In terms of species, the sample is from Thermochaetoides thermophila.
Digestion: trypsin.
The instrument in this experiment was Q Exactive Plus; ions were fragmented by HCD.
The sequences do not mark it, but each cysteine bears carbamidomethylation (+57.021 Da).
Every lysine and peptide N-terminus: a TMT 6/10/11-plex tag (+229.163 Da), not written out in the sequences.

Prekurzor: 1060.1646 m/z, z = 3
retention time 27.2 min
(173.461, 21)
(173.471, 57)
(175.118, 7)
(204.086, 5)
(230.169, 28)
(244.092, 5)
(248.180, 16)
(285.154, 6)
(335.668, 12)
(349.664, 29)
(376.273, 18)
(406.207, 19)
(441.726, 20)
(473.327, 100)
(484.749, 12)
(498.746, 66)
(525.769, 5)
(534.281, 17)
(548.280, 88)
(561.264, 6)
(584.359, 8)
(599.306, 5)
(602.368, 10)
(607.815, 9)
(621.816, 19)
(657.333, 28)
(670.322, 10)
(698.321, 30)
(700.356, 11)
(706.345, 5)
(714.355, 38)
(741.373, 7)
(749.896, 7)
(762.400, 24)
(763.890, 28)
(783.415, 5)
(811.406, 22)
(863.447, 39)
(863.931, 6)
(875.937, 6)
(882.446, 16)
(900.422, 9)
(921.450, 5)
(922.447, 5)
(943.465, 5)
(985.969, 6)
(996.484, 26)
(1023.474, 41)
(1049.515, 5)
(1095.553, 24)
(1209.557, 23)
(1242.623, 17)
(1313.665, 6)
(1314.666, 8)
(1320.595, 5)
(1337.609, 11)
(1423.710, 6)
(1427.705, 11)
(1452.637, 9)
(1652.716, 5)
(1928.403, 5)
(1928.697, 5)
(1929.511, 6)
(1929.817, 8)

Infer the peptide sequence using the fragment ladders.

The precursor ion (m/z 1060.1646, charge 3+) has a neutral mass of 3177.472 Da.

y series from the C-terminal end, starting value H2O + H+ (19.018):
y1 376.273: +357.255 = K(+229.16)
y2 473.327: +97.054 = P
y3 602.368: +129.041 = E
y4 762.400: +160.032 = C(+57.02)
y5 863.447: +101.047 = T
y6 1023.474: +160.027 = C(+57.02)
y7 1209.557: +186.083 = W
y8 1337.609: +128.052 = Q
y9 1452.637: +115.028 = D
y11 1652.716: +200.079 = a gap that may be A + E (this step gives no order)
Between the last y ion and the whole peptide (MH+): 1525.76 = an unread stretch

Reading from the N-terminal end, the b series starts at a proton (1.007):
b(n) 561.264: +560.257 = an unread stretch
b(n) 698.321: +137.057 = H
b(n) 811.406: +113.085 = L/I
b(n) 882.446: +71.040 = A
b(n) 996.484: +114.038 = N
b(n) 1095.553: +99.069 = V
b(n) 1242.623: +147.070 = F
b(n) 1313.665: +71.042 = A
b(n) 1427.705: +114.040 = N

The complement of y 1652.716 lies 99.07 from b 1427.705: V

Reading, N- to C-terminus: {560.257}HLANVFANV{200.079}DQWCTCEPK (unresolved stretches are given as masses). L = Leu or Ile.

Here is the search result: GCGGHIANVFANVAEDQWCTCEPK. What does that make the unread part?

560.257: (tmt)-GC(cam)GG, 560.258 by calculation
200.079: AE, 200.080 by calculation
The peptide's calculated mass is 3177.484 Da.

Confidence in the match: 0.99
Fragment ions: 230.169 tag ion | 244.092 int. DQ | 285.154 int. ANV | 349.664 b_5(2+) | 376.273 y_1 | 406.207 b_6(2+) | 441.726 b_7(2+) | 473.327 y_2 | 498.746 b_8(2+) | 548.280 b_9(2+) | 561.264 b_4 | 584.359 y_3-H2O | 602.368 y_3 | 621.816 b_10(2+) | 657.333 b_11(2+) | 670.322 a_5 | 698.321 b_5 | 714.355 b_12(2+) | 762.400 y_4 | 763.890 b_13(2+) | 783.415 a_6 | 811.406 b_6 | 863.447 y_5 | 863.931 b_15(2+) | 882.446 b_7 | 921.450 b_16(2+) | 996.484 b_8 | 1023.474 y_6 | 1095.553 b_9 | 1209.557 y_7 | 1242.623 b_10 | 1313.665 b_11 | 1314.666 b_11+i | 1320.595 y_8-NH3 | 1337.609 y_8 | 1427.705 b_12 | 1452.637 y_9 | 1652.716 y_11